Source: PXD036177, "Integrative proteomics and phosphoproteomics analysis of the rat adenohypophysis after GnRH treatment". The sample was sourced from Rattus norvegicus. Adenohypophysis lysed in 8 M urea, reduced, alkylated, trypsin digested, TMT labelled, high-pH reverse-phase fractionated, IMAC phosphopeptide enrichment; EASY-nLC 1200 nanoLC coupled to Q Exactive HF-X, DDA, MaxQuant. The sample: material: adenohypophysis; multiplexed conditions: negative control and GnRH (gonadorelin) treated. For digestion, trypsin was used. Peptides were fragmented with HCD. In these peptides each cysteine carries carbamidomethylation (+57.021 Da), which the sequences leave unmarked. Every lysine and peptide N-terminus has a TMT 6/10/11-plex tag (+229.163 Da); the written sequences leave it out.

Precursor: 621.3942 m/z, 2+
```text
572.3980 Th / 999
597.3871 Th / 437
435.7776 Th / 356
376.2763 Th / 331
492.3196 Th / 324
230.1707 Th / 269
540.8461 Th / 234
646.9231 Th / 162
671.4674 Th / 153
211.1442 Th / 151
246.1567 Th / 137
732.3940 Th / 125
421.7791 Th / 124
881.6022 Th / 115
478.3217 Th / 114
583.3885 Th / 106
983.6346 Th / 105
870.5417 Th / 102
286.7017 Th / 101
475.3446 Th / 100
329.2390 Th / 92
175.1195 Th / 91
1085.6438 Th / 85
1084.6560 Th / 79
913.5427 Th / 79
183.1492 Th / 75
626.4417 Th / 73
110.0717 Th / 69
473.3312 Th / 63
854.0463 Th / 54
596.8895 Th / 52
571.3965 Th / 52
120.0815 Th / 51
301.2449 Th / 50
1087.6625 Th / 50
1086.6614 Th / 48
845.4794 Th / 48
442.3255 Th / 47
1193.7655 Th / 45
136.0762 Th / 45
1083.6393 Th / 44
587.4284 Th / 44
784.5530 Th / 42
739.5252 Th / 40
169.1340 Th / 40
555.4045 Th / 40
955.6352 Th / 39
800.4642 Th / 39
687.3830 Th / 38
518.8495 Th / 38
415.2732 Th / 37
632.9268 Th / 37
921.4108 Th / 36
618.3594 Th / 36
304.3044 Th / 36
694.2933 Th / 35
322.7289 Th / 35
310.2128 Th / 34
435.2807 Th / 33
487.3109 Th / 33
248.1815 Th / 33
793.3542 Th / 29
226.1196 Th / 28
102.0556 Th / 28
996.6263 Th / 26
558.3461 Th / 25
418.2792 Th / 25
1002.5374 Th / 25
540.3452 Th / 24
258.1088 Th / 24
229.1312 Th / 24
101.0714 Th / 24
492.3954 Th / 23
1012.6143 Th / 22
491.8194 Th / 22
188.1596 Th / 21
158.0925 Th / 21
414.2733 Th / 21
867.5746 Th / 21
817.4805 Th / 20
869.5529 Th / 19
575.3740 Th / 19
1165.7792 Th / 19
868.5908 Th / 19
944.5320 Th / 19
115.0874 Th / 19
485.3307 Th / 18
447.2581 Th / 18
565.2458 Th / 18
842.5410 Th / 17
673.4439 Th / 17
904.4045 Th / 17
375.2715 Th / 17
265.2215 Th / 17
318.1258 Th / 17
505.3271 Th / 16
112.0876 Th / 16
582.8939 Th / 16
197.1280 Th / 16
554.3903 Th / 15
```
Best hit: VLLELAGAAR
Conf.: 0.90
Modified residues: only the fixed ones; Molecular formula: C53[13C]4H101N14[15N]O15; Calculated monoisotopic mass: 1240.7706 Da; Mass error: +2.6 ppm; Explained intensity: 14%; Cleavages seen: 6 of 9; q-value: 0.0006; Taxon: Rattus norvegicus; Measured neutral mass: 1240.774 Da; Order not fixed by the main ion series: L5-A8
Fragment assignments: 175.1195 -> y1+ | 246.1567 -> y2+ | 558.3461 -> y6+ | 687.3830 -> y7+ | 800.4642 -> y8+ | 913.5427 -> y9+ | 329.2390 -> b1+ | 442.3255 -> b2+ | 555.4045 -> b3+ | 996.6263 -> b8+ | 158.0925 -> y1-NH3+ | 229.1312 -> y2-NH3+ | 301.2449 -> a1+ | 102.0556 -> imm. E | 112.0876 -> imm. R-NH3 | 230.1707 -> whole tag
Probably co-isolated: KGPELPLVPVK/3 at m/z 622.08, with 376.2763 -> y1+ | 475.3446 -> y2+ | 572.3980 -> y3+ | 671.4674 -> y4+ | 784.5530 -> y5+ | 870.5417 -> b4+ | 881.6022 -> y6+ | 983.6346 -> b5+ | 1193.7655 -> b7+